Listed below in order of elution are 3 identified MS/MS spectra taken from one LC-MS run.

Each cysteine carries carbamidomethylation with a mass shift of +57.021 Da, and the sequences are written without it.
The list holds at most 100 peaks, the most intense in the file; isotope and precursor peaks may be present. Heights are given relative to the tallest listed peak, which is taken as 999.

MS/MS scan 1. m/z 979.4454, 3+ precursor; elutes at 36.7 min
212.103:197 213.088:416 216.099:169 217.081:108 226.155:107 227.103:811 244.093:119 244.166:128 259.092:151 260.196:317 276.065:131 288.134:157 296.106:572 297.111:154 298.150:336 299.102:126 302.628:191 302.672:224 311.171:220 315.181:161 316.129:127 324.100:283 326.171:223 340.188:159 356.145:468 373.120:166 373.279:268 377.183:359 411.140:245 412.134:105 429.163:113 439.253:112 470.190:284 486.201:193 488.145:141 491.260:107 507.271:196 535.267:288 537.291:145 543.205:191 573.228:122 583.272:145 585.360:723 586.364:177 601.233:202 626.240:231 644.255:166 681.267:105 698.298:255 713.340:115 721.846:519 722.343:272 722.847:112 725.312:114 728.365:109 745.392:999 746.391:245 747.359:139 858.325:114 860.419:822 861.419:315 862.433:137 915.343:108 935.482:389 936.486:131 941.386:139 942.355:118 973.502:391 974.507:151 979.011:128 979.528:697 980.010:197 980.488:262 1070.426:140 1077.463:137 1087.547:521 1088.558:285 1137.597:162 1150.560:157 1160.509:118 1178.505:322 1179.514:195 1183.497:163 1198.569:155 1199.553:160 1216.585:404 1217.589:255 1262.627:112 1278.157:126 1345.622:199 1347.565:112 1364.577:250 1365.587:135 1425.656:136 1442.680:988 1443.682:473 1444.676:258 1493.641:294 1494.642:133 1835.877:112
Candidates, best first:
- WKGYPDSENTWEPEENLDCPDLIK selected as M+1, very high
Elemental formula: C130H187N31O45S; Calculated monoisotopic mass: 2934.3018 Da; From protein: Heterochromatin protein 1 (EmuJ_000492600, A0A068Y5V0); Order taken from the database: W1-K2, G3-Y4, P5-N9, P20-D21, I23-K24
Explained peaks: int. PD at 213.088, int. NT at 216.099, int. SE at 217.081, int. EP at 227.103, int. EN at 244.093, int. EE at 259.092, y(2) at 260.196, int. DC at 276.065, int. TW at 288.134, b(2)-NH3 at 298.150, b(2) at 315.181, int. WE at 316.129, int. PDL at 326.171, int. EPE at 356.145, int. DCP at 373.120, y(3) at 373.279, int. PDSE at 429.163, int. PDLI at 439.253, int. PEEN at 470.190, int. LDCP at 486.201, int. DCPD at 488.145, a(4) at 507.271, b(4) at 535.267, int. PDSEN at 543.205, int. PEENL at 583.272, y(5) at 585.360, y(5) M+1 at 586.364, int. PDSENT at 644.255, int. PEENLD at 698.298, y(12)-NH3 2+ at 713.340, y(12) 2+ at 721.846, y(12) 2+ M+1 at 722.343, y(12) 2+ M+2 at 722.847, y(6)-NH3 at 728.365, y(6) at 745.392, y(6) M+1 at 746.391, y(7) at 860.419, y(7) M+1 at 861.419, y(8) at 973.502, y(8) M+1 at 974.507, b(9) at 1077.463, y(9) at 1087.547, y(9) M+1 at 1088.558, b(10)-H2O at 1160.509, b(10) at 1178.505, b(10) M+1 at 1179.514, y(10)-H2O at 1198.569, y(10)-NH3 at 1199.553, y(10) at 1216.585, y(10) M+1 at 1217.589, y(11) at 1345.622, b(11)-NH3 at 1347.565, b(11) at 1364.577, b(11) M+1 at 1365.587, y(12)-NH3 at 1425.656, y(12) at 1442.680, y(12) M+1 at 1443.682, y(12) M+2 at 1444.676, b(12) at 1493.641, b(12) M+1 at 1494.642

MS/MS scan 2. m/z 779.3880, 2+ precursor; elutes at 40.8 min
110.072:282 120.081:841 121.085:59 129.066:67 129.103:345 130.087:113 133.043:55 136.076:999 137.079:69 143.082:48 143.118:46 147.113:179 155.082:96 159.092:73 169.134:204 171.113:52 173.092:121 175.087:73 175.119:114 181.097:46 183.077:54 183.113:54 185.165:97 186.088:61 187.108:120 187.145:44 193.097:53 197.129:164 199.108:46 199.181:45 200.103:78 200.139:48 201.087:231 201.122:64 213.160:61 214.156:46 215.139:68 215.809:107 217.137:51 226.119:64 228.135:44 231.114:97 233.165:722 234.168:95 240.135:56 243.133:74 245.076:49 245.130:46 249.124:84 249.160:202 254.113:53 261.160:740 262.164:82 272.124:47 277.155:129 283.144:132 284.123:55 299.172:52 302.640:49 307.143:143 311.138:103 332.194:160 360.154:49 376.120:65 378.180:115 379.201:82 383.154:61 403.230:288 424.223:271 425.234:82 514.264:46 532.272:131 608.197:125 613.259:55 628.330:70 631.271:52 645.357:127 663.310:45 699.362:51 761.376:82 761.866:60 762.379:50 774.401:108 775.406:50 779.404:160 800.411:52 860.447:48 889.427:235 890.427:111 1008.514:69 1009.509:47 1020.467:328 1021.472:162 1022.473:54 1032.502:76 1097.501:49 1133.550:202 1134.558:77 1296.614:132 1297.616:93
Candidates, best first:
- IFYLMDELEAGQK selected as M+1, very high
Elemental formula: C71H109N15O22S; Calculated monoisotopic mass: 1555.7592 Da; From protein: Ubiquitin conjugating enzyme (A0A068Y1V9); Order taken from the database: I1-F2, G11-Q12
Explained peaks: immonium F at 120.081, immonium F M+1 at 121.085, int. AG at 129.066, y(1)-H2O at 129.103, y(1)-NH3 at 130.087, immonium Y at 136.076, immonium Y M+1 at 137.079, y(1) at 147.113, int. EA-CO at 173.092, int. EA-H2O at 183.077, int. GQ at 186.088, int. EA at 201.087, int. EL-CO at 215.139, int. LM-CO at 217.137, a(2) at 233.165, a(2) M+1 at 234.168, int. EL at 243.133, int. DE at 245.076, int. LM at 245.130, int. YL-CO at 249.160, b(2) at 261.160, b(2) M+1 at 262.164, int. YL at 277.155, int. FY-CO at 283.144, int. FY at 311.138, y(3) at 332.194, int. MDE at 376.120, y(4) at 403.230, b(3) at 424.223, y(5)-H2O at 514.264, y(5) at 532.272, y(6)-NH3 at 628.330, y(6) at 645.357, y(7) at 774.401, y(7) M+1 at 775.406, y(8) at 889.427, y(8) M+1 at 890.427, y(9) at 1020.467, y(9) M+1 at 1021.472, y(9) M+2 at 1022.473, y(10) at 1133.550, y(10) M+1 at 1134.558, y(11) at 1296.614, y(11) M+1 at 1297.616

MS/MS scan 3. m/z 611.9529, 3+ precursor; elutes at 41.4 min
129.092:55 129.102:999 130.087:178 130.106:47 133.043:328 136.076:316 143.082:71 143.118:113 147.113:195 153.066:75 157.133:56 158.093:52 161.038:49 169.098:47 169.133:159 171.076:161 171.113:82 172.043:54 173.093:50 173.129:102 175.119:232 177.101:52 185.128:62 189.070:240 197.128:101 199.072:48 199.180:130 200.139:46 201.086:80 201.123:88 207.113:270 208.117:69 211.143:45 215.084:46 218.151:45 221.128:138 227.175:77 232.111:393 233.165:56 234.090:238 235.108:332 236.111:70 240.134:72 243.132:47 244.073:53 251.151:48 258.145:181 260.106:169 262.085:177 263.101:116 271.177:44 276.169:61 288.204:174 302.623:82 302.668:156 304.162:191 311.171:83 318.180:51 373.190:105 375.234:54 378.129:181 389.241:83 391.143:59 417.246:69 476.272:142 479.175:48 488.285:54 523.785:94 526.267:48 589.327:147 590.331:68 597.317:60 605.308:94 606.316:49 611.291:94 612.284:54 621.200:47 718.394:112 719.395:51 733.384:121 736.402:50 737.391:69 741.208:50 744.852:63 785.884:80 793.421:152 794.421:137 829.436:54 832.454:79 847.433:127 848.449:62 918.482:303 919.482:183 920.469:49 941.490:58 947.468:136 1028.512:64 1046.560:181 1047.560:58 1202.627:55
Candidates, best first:
- CTFDDFKAELESLEK selected as M+2, very high
Elemental formula: C80H122N18O29S; Calculated monoisotopic mass: 1830.8346 Da; From protein: Actin depolymerizing factor (EmuJ_000528900, A0A068Y6T7); Order taken from the database: C1-T2, F3-D5, L13-E14
Explained peaks: y(1)-H2O at 129.102, y(1)-NH3 at 130.087, y(1)-H2O M+1 at 130.106, a(1) at 133.043, y(1) at 147.113, a(2) at 234.090, b(2)-H2O at 244.073, y(2)-H2O at 258.145, b(2) at 262.085, int. FDD at 378.129, y(3) at 389.241, b(3)-H2O at 391.143, y(4) at 476.272, int. TFDD at 479.175, y(9) 2+ at 523.785, y(10) 2+ at 597.317, y(5) at 605.308, y(5) M+1 at 606.316, b(5)-H2O at 621.200, y(6) at 718.394, y(6) M+1 at 719.395, y(13) 2+ at 785.884, y(7)-H2O at 829.436, y(7) at 847.433, y(8) at 918.482, y(8) M+1 at 919.482, y(9) at 1046.560, y(9) M+1 at 1047.560

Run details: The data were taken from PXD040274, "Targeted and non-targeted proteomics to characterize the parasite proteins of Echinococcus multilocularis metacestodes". Organism: Echinococcus multilocularis. The sample: material: metacestode vesicle tissue; method: nanoLC C18, Q Exactive, data-dependent label-free. Proteolytic enzyme: trypsin. Method used for fragmentation: HCD.